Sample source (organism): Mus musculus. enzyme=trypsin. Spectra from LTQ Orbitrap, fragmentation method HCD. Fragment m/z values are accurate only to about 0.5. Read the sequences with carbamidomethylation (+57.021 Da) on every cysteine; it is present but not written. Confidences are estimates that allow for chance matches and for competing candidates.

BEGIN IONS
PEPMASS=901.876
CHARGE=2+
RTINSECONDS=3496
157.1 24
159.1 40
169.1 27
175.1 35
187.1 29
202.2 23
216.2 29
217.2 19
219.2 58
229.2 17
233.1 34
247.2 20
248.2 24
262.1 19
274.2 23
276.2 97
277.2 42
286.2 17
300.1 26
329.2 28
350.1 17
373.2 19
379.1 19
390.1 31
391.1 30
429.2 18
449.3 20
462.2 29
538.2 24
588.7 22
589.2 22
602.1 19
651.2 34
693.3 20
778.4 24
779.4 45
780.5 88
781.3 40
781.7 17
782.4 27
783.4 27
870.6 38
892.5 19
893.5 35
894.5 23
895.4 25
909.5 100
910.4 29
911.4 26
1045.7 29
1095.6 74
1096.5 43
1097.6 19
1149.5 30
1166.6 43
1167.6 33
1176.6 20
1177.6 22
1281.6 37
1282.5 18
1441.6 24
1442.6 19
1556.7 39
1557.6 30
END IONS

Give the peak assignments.
y1-H2O (157.1); imm W (159.1); y1 (175.1); a2 (219.2); b2-H2O (229.2); b2 (247.2); y2-NH3 (286.2); y3-NH3 (373.2); y3 (390.1); y5 (651.2); y6 (780.5); y6 isotope (781.3); y7 (909.5); y7 isotope (910.4); y8 (1095.6); y8 isotope (1096.5); y9-NH3 (1149.5); y9 (1166.6); y9 isotope (1167.6); y10 (1281.6); y10 isotope (1282.5); y11 (1441.6); y11 isotope (1442.6); y12 (1556.7); y12 isotope (1557.6)

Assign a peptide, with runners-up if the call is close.
VFDCDAWEENFSQR - 99%

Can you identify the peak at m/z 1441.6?
m/z 1441.6, ion y11, the last 11 residues (CDAWEENFSQR), charge 1+.

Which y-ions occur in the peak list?
y1, y3, y5, y6, y7, y8, y9, y10, y11 and y12.

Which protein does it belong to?
Zinc finger protein 655 (Znf655, Q9CZP3), residues 494 to 507.

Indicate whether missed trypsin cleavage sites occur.
Count: 0.